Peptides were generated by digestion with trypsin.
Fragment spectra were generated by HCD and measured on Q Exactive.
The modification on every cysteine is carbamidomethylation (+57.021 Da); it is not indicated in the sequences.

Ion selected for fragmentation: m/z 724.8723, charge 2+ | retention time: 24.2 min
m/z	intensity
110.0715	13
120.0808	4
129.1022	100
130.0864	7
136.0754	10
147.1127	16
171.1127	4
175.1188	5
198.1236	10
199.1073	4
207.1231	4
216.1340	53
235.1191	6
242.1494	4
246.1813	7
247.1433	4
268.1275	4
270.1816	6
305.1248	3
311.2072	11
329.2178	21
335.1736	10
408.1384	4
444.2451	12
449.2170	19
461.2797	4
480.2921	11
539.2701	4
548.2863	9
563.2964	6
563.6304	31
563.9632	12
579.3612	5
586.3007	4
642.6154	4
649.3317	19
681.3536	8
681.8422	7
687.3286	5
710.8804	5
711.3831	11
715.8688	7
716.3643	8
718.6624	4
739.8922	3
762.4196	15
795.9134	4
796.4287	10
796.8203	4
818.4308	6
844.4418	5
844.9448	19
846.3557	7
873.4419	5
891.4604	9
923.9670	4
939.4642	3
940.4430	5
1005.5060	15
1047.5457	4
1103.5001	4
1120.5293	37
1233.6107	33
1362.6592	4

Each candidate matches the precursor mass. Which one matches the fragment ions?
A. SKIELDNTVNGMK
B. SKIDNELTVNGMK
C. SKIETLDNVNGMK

Final answer: B, SKIDNELTVNGMK. The number of matched b and y ions is 11 for A, 16 for B and 10 for C.

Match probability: 0.99
Identified fragments: y1-H2O 129.1022, y1-NH3 130.0864, y1 147.1127, b2-H2O 198.1236, b2-NH3 199.1073, b2 216.1340, b3-H2O 311.2072, b3 329.2178, y3 335.1736, b4 444.2451, y4 449.2170, y5 548.2863, b11++ 586.3007, y6 649.3317, y12++ 681.3536, b6 687.3286, precursor-H2O++ 715.8688, precursor-NH3++ 716.3643, y7 762.4196, y8-H2O 873.4419, y8 891.4604, y9 1005.5060, y10-NH3 1103.5001, y10 1120.5293, y11 1233.6107